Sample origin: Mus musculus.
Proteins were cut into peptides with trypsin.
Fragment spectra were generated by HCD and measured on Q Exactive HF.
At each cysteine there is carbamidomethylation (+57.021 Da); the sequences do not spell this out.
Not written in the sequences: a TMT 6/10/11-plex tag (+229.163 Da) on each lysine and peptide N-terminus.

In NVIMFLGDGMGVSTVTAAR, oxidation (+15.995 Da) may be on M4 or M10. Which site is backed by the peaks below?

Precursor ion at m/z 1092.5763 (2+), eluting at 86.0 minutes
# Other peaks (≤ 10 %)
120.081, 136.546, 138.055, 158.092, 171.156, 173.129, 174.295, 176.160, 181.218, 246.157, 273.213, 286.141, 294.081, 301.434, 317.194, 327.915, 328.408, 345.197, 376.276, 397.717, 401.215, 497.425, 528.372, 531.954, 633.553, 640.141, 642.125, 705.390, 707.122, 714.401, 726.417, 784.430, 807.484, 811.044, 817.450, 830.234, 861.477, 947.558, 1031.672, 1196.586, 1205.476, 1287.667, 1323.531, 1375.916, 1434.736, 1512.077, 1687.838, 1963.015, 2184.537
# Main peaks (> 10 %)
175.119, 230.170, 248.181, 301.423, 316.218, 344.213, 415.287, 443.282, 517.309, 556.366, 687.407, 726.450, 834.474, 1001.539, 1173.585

The position is M10, as in NVIMFLGDGM[Oxidation]GVSTVTAAR. For b4+ at 687.407, b5+ at 834.474 and b6+ at 947.558, M10 gives a match and placement on M4 gives none.

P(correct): 99%
Matched peaks:
175.119: y1+ +R
246.157: y2+ +A
317.194: y3+ +A
517.309: y5+ +VT
705.390: y7+ +ST
861.477: y9+ +GV
344.213: b1+ +N
443.282: b2+ +V
556.366: b3+ +I
687.407: b4+ +M
834.474: b5+ +F
947.558: b6+ +L
158.092: y1-NH3+
401.215: y4-NH3+
1001.539: y11-CH4SO+
1173.585: y13-CH4SO+
817.450: b5-NH3+
316.218: a1+
415.287: a2+
528.372: a3+
286.141: internal LGD
120.081: immonium F
230.170: whole tag